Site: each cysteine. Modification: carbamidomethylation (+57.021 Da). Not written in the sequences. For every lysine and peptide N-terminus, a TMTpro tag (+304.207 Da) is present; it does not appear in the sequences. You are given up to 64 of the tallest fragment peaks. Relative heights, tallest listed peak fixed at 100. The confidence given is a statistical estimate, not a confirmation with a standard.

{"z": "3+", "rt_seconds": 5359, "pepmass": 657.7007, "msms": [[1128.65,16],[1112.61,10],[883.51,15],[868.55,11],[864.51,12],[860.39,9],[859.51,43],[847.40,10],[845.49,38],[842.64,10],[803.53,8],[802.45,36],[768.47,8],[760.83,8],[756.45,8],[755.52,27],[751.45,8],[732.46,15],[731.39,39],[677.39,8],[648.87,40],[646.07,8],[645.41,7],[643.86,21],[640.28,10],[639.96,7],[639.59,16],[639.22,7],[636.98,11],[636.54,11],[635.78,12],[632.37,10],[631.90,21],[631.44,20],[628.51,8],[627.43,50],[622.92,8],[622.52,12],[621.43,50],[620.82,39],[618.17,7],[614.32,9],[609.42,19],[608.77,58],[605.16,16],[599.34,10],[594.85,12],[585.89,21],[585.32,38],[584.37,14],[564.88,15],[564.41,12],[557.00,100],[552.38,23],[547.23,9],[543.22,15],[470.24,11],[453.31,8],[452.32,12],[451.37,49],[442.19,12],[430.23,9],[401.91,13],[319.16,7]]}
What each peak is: 627.43 y5; 755.52 y6 +Q; 868.55 y7 +I; 1112.61 y9 +PF; 557.00 y9^2; 585.32 y10^2 +G; 620.82 y11^2 +A; 731.39 b4; 802.45 b5 +A; 859.51 b6 +G; 552.38 b8^2 +PF; 608.77 b9^2 +I; 842.64 b13^2; 614.32 b3-H2O; 628.51 y5 M+1; 732.46 b4 M+1; 756.45 y6 M+1; 803.53 b5 M+1; 860.39 b6 M+1
Proposed peptides: {"DDPVAGPFIQPELLR": 0.99}
Formula: C84[13C]7H144N20[15N]2O26 | Theoretical neutral mass: 1970.0798 Da | Matched intensity: 45% | Bond coverage: 7 of 14 | Protein: Heme oxygenase (KY5_2267, A0A291Q719) | Measured neutral mass: 1970.080 Da | Order not shown by the fragments: D1-V4, P7-F8, P11-L13, L14-R15

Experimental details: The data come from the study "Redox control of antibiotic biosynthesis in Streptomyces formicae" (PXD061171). In terms of species, the sample is from Streptomyces formicae. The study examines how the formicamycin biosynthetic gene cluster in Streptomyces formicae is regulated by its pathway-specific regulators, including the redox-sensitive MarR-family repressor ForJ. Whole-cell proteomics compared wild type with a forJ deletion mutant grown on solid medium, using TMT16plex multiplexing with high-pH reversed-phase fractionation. Conditions of this sample: material: whole-cell biomass; medium: SFM agar; time: 5 days growth. The digesting enzyme was trypsin. Spectra were acquired by CID fragmentation; the instrument was Orbitrap Eclipse. MS2 resolution: low (0.5 m/z tolerance).